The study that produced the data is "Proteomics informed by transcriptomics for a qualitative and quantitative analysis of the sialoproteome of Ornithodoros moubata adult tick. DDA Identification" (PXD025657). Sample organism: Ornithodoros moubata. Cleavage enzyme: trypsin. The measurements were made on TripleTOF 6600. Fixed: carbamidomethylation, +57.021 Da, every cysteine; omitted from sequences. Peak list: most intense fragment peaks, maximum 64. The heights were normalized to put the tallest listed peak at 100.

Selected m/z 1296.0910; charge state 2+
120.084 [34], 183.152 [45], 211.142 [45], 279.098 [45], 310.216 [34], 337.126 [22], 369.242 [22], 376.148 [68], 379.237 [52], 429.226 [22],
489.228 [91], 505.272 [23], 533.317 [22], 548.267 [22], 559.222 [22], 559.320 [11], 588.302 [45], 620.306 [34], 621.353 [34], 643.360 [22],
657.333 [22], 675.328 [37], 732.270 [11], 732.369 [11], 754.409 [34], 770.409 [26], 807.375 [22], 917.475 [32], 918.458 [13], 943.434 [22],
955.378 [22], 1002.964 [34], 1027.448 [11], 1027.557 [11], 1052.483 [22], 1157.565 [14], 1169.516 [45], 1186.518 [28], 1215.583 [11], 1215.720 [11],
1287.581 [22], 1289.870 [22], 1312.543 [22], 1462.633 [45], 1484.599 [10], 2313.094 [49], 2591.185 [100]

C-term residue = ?
K = lysine.

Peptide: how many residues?
21 residues in total.

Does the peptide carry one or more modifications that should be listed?
None to report.

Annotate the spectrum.
489.228 = b4; 376.148 = b3; 2313.094 = y19; 588.302 = b5; 211.142 = int(PI); 279.098 = b2; 1462.633 = y11; 1169.516 = y9-NH3; 675.328 = b6; 620.306 = y5; 917.475 = b8; 1186.518 = y9; 770.409 = b7-H2O; 505.272 = y4; 657.333 = b6-H2O; 943.434 = y7; 1287.581 = p-NH3²⁺

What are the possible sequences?
- DYPIVSIEDPFEQDHWDAWTK [98%]